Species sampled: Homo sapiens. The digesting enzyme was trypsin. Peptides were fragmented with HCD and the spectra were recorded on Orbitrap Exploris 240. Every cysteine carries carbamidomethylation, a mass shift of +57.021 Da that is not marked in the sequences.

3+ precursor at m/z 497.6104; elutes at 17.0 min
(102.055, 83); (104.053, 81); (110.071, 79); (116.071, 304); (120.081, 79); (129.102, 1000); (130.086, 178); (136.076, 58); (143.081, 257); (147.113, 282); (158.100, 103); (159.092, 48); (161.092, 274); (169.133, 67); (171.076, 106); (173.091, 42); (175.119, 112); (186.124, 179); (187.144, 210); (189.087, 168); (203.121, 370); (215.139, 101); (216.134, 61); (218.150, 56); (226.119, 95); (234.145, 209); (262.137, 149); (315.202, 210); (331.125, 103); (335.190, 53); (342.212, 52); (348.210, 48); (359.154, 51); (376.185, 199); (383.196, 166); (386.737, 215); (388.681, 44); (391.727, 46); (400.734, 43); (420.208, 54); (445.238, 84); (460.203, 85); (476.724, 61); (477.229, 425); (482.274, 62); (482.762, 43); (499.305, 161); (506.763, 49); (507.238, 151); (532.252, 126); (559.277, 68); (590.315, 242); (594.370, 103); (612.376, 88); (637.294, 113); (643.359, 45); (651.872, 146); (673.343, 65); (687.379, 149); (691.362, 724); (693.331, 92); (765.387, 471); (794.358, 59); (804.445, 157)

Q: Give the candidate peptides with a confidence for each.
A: STGKANKITITNDK, very strong

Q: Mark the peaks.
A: 129.10 y1-H2O, 130.09 y1-NH3, 147.11 y1, 161.09 a2, 171.08 b2-H2O, 189.09 b2, 262.14 y2, 331.13 internal TND, 335.19 b7-H2O 2+, 359.15 y3-NH3, 376.19 y3, 391.73 b8-H2O 2+, 400.73 b8 2+, 445.24 b5, 460.20 y4-NH3, 477.23 y4, 559.28 b6, 590.32 y5, 643.36 y12-NH3 2+, 651.87 y12 2+, 687.38 b7, 691.36 y6, 804.45 y7

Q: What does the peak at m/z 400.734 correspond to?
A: The peak at m/z 400.734 is assigned to b8 2+, which represents the first 8 residues (STGKANKI), charge 2+.

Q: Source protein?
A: Heat shock 70 kDa protein 1A (HSPA1A, P0DMV8), residues 494 to 507; it is shared, with other genes numbering 1.